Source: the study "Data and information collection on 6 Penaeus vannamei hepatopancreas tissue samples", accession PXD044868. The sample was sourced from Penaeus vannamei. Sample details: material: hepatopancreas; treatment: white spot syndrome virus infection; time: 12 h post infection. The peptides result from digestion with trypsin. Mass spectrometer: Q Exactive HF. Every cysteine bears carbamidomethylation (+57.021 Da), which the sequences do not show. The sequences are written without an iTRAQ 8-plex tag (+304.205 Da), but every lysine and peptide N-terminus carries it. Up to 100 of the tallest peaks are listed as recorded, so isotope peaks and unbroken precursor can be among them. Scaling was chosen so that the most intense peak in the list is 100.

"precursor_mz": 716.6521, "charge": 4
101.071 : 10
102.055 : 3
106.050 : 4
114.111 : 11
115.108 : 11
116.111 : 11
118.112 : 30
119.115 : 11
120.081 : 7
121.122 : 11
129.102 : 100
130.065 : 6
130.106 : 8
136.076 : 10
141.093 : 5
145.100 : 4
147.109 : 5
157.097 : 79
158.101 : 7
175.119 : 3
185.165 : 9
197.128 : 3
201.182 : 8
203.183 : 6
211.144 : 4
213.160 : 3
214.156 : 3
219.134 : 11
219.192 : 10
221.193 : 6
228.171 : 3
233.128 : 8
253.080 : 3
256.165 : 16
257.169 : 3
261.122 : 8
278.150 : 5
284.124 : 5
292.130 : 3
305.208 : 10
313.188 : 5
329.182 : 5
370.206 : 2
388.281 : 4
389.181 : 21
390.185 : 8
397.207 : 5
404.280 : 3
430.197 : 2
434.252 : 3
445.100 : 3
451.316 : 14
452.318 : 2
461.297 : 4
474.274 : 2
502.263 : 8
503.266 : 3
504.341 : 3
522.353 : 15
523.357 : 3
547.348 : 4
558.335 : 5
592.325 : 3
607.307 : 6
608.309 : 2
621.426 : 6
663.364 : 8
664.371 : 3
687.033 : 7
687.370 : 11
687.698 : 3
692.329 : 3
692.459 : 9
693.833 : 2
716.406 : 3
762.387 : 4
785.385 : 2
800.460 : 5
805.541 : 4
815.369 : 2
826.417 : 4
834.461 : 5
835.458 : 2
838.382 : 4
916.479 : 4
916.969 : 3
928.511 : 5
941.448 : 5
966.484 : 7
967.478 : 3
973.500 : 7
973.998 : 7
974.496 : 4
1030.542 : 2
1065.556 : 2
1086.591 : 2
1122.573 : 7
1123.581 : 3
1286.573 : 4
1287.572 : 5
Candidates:
#1 ESAAYDSEEIKNILAVAK 0.90
Modified residues: only the fixed ones; Elemental formula: C106[13C]21H211N30[15N]3O40; Error: -10.9 ppm; Explained intensity: 28%; Backbone bonds with an ion: 13 of 17; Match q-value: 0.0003; Source protein: 4F2 cell-surface antigen heavy chain (C7M84_018064, A0A3R7PZ26); Residues: 153-170; Neutral mass: 2862.579 Da
Fragment annotation: imm(E) = 102.055; tag reporter = 114.111; tag reporter = 115.108; tag reporter = 116.111; tag reporter = 118.112; tag reporter = 119.115; tag reporter = 121.122; imm(Y) = 136.076; b1 = 434.252; y1 = 451.316; y1+i = 452.318; y2-H2O = 504.341; y2 = 522.353; y2+i = 523.357; b3 = 592.325; y3 = 621.426; b4 = 663.364; b4+i = 664.371; y4 = 692.459; y5 = 805.541; b5 = 826.417; b11(2+) = 916.479; b6 = 941.448; b12(2+) = 973.500; b12(2+)+i = 973.998; b12(2+)+2i = 974.496; b14(2+) = 1086.591; b9 = 1286.573; b9+i = 1287.572
Probably co-isolated: VNDEFGVGVQIEGNVLR, charge 3, m/z 717.06; its peaks: y1 = 175.119; y5 = 558.335; y7 = 800.460; b6 = 966.484; b7 = 1065.556; b8 = 1122.573